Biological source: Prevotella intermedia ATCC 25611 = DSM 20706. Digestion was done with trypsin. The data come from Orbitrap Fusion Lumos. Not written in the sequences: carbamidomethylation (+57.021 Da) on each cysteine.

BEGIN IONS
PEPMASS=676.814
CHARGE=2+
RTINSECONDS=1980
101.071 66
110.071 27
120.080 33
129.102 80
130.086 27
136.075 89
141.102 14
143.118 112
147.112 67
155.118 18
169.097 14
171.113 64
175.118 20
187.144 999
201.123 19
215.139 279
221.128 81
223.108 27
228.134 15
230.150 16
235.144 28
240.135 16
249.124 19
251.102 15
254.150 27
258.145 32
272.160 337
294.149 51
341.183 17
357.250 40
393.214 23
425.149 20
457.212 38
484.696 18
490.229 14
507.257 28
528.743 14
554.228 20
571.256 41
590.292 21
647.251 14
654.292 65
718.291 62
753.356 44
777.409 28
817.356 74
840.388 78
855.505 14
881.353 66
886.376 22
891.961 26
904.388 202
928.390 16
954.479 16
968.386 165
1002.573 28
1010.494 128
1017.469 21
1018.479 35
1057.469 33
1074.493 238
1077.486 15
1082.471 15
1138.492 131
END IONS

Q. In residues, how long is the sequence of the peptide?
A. Its length is 11 residues.

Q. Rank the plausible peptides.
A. {"TLGLSYM[Oxidation]NYM[Oxidation]K": 0.99}

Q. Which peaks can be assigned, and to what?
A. 129.102 = y1-H2O; 130.086 = y1-NH3; 136.075 = Y immonium; 143.118 = LG-CO internal; 147.112 = y1; 171.113 = LG internal; 187.144 = a2; 201.123 = LS internal; 215.139 = b2; 223.108 = SY-CO internal; 230.150 = y2-CH4SO; 240.135 = GLS-H2O internal; 251.102 = SY internal; 254.150 = b3-H2O; 258.145 = GLS internal; 272.160 = b3; 294.149 = y2; 393.214 = y3-CH4SO; 425.149 = YM[Oxidation]N internal; 457.212 = y3; 484.696 = y7(2+); 507.257 = y4-CH4SO; 554.228 = y4-NH3; 571.256 = y4; 654.292 = y5-CH4SO; 718.291 = y5; 817.356 = y6-CH4SO; 881.353 = y6; 904.388 = y7-CH4SO; 968.386 = y7; 1017.469 = y8-CH4SO; 1074.493 = y9-CH4SO; 1138.492 = y9

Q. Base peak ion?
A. At m/z 187.144: a2, corresponding to the first 2 residues (TL), charge 1+, minus CO.

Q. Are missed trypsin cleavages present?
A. Zero missed sites.

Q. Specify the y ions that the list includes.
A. y1, y2, y3, y4, y5, y6, y7 and y9.